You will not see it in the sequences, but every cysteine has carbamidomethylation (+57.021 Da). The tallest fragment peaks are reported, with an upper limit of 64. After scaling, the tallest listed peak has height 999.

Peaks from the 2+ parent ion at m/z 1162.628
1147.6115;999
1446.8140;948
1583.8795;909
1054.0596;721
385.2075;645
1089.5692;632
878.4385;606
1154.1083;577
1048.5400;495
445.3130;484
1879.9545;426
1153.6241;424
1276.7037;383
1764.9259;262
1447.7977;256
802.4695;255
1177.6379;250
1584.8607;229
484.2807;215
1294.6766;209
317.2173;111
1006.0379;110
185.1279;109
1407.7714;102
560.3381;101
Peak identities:
* 185.1279 = b2
* 317.2173 = y3
* 385.2075 = b4
* 445.3130 = y4
* 484.2807 = b5
* 560.3381 = y5
* 802.4695 = y7
* 878.4385 = b8
* 1006.0379 = y18^2+
* 1048.5400 = b10
* 1054.0596 = b19^2+
* 1089.5692 = b20^2+
* 1147.6115 = b11
* 1153.6241 = p-H2O^2+
* 1154.1083 = p-NH3^2+
* 1177.6379 = y10
* 1276.7037 = y11
* 1294.6766 = b12
* 1407.7714 = b13
* 1446.8140 = y13
* 1583.8795 = y14
* 1764.9259 = b16
* 1879.9545 = b17
Possible identities:
#1 ALEAVEQHGIVFIDEIDKVAK (99%)
Modified residues: none; Molecular formula: C105H170N26O33; Calculated monoisotopic mass: 2323.2424 Da; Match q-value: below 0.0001; Protein: ATP-dependent protease ATPase subunit HslU (hslU, Q88D27); Location: 243-263; Order not fixed by the main ion series: A1-L2, E6-Q7, G9-I10, E15-I16

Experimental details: The sample was taken from Pseudomonas putida KT2440. Sample conditions: strain: PaW85 (KT2440 isogenic); material: whole cells; genotype: rluA deletion; medium: M9 glucose + casamino acids; time: mid-log phase. Peptides were produced with trypsin as the protease. Acquired on LTQ Orbitrap XL.